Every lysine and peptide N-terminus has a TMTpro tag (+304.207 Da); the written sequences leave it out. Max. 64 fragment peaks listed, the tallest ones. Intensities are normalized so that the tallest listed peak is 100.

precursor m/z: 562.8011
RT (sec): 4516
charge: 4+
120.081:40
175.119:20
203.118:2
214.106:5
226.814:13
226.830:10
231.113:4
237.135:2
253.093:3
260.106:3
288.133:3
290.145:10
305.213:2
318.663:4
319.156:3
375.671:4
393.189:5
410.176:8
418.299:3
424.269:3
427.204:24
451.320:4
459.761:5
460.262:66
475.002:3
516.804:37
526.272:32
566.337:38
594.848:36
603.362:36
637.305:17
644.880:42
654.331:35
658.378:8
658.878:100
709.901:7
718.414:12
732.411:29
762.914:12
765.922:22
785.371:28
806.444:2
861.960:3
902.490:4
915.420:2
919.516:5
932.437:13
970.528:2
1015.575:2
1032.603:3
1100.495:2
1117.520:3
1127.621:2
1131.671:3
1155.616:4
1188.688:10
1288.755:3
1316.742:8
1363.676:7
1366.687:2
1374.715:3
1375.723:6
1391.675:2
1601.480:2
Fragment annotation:
  175.12 y1 +R
  290.15 y2 +D
  427.20 y3 +H
  214.11 y3++
  526.27 y4 +V
  654.33 y5 +Q
  785.37 y6 +M
  393.19 y6++
  932.44 y7 +F
  1117.52 y9 +GQ
  418.30 b1 +L
  919.52 b5
  460.26 b5++
  1032.60 b6 +I
  516.80 b6++
  1131.67 b7 +V
  566.34 b7++
  1188.69 b8 +G
  594.85 b8++
  1316.74 b9 +Q
  658.88 b9++
  732.41 b10++ +F
  861.96 b12++ +MQ
  410.18 y3-NH3
  637.31 y5-NH3
  318.66 y5-H2O++
  319.16 y5-NH3++
  915.42 y7-NH3
  1100.50 y9-NH3
  902.49 b5-NH3
  1015.58 b6-NH3
  1288.76 a9
  237.14 int VH
  253.09 int HD
  260.11 int MQ
  120.08 imm F
  305.21 tag ion
Best candidate: LRTEDIVGQFMQVHDR (confidence 99%)
Calculated monoisotopic mass: 2247.1755 Da
Precursor error: -0.1 ppm
Share of listed intensity explained: 73%
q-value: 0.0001
Source protein: Dual-specificity RNA methyltransferase RlmN (rlmN, Q6MPV7)
Location: 154-169
Order not fixed by the main ion series: R2-D5

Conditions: Taxonomy: Bdellovibrio bacteriovorus HD100. Sample conditions: strain: HD100 and K-12 MG1655; material: cell pellet; genotype: wild type; medium: Ca/HEPES buffer. Proteolysis was carried out with trypsin. What were the spectra measured on? Orbitrap Fusion Lumos.